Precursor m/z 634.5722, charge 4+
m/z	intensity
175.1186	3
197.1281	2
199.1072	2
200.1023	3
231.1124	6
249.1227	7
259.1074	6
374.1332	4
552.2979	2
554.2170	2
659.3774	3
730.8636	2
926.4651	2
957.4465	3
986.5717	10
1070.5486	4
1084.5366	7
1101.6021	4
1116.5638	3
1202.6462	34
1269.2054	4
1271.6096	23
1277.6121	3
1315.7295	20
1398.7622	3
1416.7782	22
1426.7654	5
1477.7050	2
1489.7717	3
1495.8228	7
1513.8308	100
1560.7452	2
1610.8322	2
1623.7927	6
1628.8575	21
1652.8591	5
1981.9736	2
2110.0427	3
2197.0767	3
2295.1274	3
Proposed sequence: AAVPSGASTGIYEALELRDN(deam)DKTR (prob. 0.40); alternatively something else (prob. 0.60)
Observed mass: 2534.260 Da
Assignments:
ion	m/z
y1 +R	175.1186
y12^2	730.8636
y13 +Y	1623.7927
y17	1981.9736
y19 +GA	2110.0427
y20 +S	2197.0767

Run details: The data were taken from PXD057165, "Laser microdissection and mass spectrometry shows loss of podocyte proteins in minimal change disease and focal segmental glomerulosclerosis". Sample species: Homo sapiens. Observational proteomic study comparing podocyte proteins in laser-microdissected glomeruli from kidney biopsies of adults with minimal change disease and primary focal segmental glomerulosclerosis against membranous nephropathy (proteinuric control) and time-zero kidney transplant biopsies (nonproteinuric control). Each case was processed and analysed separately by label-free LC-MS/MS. FFPE kidney sections on PEN slides, deparaffinized; glomeruli laser-microdissected; proteins extracted by heating at 98°C in Tris/zwittergent, reduced with TCEP, alkylated with iodoacetamide, digested with trypsin/LysC; label-free LC-MS/MS on Q Exactive. Protease for the digest: trypsin. The measurements were made on Q Exactive.